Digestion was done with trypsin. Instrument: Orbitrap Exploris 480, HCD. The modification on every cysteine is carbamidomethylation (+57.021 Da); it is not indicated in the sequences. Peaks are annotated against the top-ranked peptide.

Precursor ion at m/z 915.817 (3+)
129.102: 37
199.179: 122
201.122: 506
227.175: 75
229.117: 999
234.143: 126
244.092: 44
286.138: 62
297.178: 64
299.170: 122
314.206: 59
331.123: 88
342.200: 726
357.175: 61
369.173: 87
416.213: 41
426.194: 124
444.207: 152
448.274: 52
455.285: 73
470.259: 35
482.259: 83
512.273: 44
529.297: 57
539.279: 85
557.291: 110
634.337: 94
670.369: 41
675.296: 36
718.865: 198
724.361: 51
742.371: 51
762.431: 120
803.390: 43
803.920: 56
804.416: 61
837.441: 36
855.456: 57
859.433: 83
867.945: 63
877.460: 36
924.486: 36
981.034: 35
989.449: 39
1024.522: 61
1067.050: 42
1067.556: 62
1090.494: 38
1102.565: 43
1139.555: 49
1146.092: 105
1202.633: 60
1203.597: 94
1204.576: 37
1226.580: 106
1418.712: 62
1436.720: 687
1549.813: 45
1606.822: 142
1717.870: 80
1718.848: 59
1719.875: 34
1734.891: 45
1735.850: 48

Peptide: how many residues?
Length: 26 residues.

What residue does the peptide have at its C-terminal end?
Lysine (K).

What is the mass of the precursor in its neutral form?
2744.429 Da. Working: subtract the proton mass 1.00728 from the m/z, then multiply by 3.

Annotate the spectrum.
234.143: y2
448.274: y4
634.337: y6
762.431: y7
877.460: y8
1024.522: y9
1139.555: y10
1226.580: y11
1436.720: y13
718.865: y13++
1549.813: y14
1606.822: y15
803.920: y15++
1734.891: y16
867.945: y16++
924.486: y17++
981.034: y18++
1067.050: y20++
1102.565: y21++
1146.092: y22++
1202.633: y23++
229.117: b2
342.200: b3
455.285: b4
670.369: b7
129.102: y1-H2O
1418.712: y13-H2O
1717.870: y16-NH3
859.433: y16-NH3++
201.122: a2
314.206: a3
199.179: internal LL-CO
227.175: internal LL
244.092: internal AGD
286.138: internal GDL
299.170: internal IQG
331.123: internal SAGD
357.175: internal AGDL
416.213: internal KGET
470.259: internal DLIQ
675.296: internal PLSDFD
804.416: y15++ 13C
1067.556: y20++ 13C

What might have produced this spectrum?
DLLISAGDLIQGLPLSDFDKGETISK (confident)

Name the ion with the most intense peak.
m/z 229.117 is due to b2, that is, the first 2 residues (DL), charge 1+.

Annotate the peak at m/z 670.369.
m/z 670.369 is due to b7, that is, the first 7 residues (DLLISAG), charge 1+.

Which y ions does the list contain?
y2, y4, y6, y7, y8, y9, y10, y11, y13, y14, y15, y16, y17, y18, y20, y21, y22 and y23.